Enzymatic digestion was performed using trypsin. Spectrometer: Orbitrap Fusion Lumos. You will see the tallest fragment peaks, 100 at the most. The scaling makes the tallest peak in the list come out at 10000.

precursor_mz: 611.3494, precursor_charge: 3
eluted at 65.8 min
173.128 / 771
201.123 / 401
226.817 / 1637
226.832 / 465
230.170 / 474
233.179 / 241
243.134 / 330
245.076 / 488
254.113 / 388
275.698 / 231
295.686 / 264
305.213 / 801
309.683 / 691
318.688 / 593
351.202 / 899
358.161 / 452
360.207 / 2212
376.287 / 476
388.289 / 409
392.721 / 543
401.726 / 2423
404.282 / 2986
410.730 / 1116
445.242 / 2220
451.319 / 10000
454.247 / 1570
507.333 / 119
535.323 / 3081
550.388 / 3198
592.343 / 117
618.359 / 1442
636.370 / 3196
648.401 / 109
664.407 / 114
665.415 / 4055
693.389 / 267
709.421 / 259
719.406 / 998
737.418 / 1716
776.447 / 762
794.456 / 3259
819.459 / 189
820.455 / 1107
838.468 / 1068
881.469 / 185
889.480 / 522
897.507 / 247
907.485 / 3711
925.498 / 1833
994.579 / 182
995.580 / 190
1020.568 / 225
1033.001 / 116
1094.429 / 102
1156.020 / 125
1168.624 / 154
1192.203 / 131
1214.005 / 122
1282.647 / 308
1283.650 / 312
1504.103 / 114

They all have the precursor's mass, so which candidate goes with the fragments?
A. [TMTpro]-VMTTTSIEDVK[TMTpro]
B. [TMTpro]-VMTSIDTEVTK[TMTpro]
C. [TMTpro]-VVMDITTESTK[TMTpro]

A, [TMTpro]-VMTTTSIEDVK[TMTpro]. b and y ion matches: 13 for A, 4 for B and 2 for C.

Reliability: 99%
Peak labels: 173.128 int(SI-CO); 201.123 int(SI); 243.134 int(IE); 245.076 int(ED); 275.698 y2²⁺; 305.213 whole tag; 358.161 int(IED); 376.287 a1; 404.282 b1; 451.319 y1; 507.333 a2; 535.323 b2; 550.388 y2; 618.359 b3-H2O; 636.370 b3; 665.415 y3; 709.421 a4; 719.406 b4-H2O; 737.418 b4; 776.447 y4-H2O; 794.456 y4; 820.455 b5-H2O; 838.468 b5; 897.507 a6; 907.485 b6-H2O; 925.498 b6; 994.579 y6; 995.580 y6 isotope; 1020.568 b7-H2O; 1282.647 b9; 1283.650 b9 isotope